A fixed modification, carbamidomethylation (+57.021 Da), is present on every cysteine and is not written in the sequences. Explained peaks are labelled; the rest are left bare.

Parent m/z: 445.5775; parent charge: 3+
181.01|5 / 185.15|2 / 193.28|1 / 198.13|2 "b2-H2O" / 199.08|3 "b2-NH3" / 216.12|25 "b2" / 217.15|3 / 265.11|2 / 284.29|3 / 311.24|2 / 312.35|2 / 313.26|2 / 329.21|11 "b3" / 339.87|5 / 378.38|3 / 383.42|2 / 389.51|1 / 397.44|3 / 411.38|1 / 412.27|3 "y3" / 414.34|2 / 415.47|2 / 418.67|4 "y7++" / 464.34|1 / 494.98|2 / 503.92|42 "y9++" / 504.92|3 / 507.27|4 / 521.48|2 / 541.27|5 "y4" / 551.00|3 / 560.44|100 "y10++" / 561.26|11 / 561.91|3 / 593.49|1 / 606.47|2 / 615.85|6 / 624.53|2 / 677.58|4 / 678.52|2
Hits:
1) SQLLGSAHEVQR(+10), probability 99%
Calculated mass: 1333.6978 Da | Intensity explained: 69% | Bond coverage: 5 of 11 | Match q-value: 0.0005 | Source protein: Spectrin alpha chain, non-erythrocytic 1 (Sptan1, P16546) | Measured neutral mass: 1333.711 Da

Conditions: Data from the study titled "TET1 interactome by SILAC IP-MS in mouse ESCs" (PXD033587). Source species: Mus musculus. Conditions of this sample: material: embryonic stem cells; silac mix: empty vector IP (light) vs Tet1 FLAG IP (heavy). Proteins were digested with trypsin. Fragment spectra were generated by CID and measured on LTQ Orbitrap Velos. MS2 resolution: low (0.5 m/z tolerance).